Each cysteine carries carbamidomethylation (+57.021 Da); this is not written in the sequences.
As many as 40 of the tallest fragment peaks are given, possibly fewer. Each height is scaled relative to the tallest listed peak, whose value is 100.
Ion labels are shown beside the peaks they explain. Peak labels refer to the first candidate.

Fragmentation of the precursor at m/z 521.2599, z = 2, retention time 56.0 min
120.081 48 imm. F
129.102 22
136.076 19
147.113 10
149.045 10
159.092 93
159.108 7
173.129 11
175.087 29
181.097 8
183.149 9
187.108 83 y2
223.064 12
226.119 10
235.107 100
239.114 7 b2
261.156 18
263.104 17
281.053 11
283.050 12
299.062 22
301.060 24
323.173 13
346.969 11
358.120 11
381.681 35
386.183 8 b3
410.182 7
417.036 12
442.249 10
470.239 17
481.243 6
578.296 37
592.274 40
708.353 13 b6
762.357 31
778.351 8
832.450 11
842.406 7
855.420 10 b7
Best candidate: THFPPQFPA
Estimated confidence: 0.95
Modified residues: none
Chemical formula: C51H68N12O12
Theoretical neutral mass: 1040.5080 Da
Matched intensity: 20%
Cleavages seen: 4 of 8
Protein: tripeptidyl-peptidase II (AO090011000235, Q2U0Z5)
Specificity: one end was not made by the enzyme
Order not shown by the fragments: T1-H2, P4-Q6, P8-A9

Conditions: Species in the dataset: Lathyrus oleraceus and Aspergillus oryzae RIB40. Sample details: material: aqueous extract of colonized pea; time: 7 days; medium: whole yellow pea (solid-state fermentation). The digestion used trypsin. Measured on Orbitrap Exploris 480.